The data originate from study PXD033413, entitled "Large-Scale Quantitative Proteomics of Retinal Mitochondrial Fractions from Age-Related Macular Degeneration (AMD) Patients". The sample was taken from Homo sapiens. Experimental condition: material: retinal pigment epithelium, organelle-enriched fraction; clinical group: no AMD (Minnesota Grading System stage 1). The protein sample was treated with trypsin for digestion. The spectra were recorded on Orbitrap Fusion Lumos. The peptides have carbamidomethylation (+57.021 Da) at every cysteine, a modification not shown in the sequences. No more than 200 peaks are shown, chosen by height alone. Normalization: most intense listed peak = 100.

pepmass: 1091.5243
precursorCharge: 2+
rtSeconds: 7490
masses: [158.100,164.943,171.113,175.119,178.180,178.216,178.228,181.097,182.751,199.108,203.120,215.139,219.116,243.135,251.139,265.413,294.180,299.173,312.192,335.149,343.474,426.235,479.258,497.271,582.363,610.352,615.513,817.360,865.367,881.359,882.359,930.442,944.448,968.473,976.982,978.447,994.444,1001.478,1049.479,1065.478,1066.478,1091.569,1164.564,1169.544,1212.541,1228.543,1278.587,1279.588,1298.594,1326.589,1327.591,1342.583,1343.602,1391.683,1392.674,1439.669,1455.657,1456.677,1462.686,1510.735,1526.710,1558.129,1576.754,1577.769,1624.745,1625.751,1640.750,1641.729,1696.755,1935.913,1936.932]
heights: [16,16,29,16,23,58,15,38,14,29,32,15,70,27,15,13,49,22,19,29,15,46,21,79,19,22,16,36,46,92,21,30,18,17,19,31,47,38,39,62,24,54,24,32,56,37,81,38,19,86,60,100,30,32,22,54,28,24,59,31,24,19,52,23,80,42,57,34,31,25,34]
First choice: MVPTINAINYALGNEM[Oxidation]VCR
Reliability: fair
Could also be: M[Oxidation]VPTINAINYALGNEMVCR [speculative]
Protein's organism: Homo sapiens
Matched peaks for the leading candidate:
y1 175.119
a2 203.120
PTI-H2O internal 294.180
INA internal 299.173
PTI internal 312.192
y2 335.149
PTIN internal 426.235
PTINA internal 497.271
PTINAI internal 610.352
y7-CH4SO 817.360
y7 881.359
y7 13C 882.359
y8-CH4SO 930.442
y8 994.444
y9-CH4SO 1001.478
y9 1065.478
y9 13C 1066.478
y10 1228.543
y11-CH4SO 1278.587
y11-CH4SO 13C 1279.588
y11 1342.583
y12 1455.657
y13 1526.710
y14-CH4SO 1576.754
y14-CH4SO 13C 1577.769
y14 1640.750